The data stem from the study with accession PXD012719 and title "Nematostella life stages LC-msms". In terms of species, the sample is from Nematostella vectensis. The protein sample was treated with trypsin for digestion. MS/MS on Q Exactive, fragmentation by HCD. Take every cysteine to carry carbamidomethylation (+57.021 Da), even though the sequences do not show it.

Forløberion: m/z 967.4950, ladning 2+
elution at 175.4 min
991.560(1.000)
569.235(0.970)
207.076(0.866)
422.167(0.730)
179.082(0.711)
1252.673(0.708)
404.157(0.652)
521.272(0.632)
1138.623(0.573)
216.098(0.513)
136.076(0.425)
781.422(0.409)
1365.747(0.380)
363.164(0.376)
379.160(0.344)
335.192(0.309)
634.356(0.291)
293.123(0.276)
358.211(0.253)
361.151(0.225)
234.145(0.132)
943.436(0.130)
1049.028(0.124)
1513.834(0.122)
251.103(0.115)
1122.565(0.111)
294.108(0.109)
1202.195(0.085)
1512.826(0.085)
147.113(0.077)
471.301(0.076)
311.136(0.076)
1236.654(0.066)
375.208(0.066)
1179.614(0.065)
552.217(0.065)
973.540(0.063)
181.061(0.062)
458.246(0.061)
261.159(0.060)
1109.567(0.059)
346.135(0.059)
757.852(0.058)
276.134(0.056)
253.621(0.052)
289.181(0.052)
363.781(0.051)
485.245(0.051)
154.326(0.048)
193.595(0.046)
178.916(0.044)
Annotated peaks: 147.11 = y1+ +K, 234.15 = y2+ +S, 335.19 = y3+ +T, 521.27 = y4+ +W, 634.36 = y5+ +L, 781.42 = y6+ +F, 991.56 = y8+ +PI, 1138.62 = y9+ +F, 1252.67 = y10+ +N, 1365.75 = y11+ +I, 1512.83 = y12+ +F, 207.08 = b1+ +[+43.0058]-Y, 294.11 = b2+ +S, 422.17 = b3+ +Q, 569.24 = b4+ +F, 943.44 = b7+ +INF, 404.16 = b3-H2O+, 179.08 = a1+, 216.10 = internal SQ, 261.16 = internal FI, 276.13 = internal QF, 358.21 = internal FPI, 363.16 = internal SQF, 136.08 = imm Y, 1513.83 = y12+ M+1
Ranked matches: {"[+43.0058]-YSQFINFPIFLWTSK": "probable"}
Chemical formula: C96H132N20O23
Calculated mass: 1932.9774 Da
Error: -1.0 ppm
Intensity explained: 81%
Backbone bonds with an ion: 13 of 14
Source protein: Histidine kinase/HSP90-like ATPase domain-containing protein (NEMVEDRAFT_v1g181671, A7RT97)
Residues: 273-287
Species: Nematostella vectensis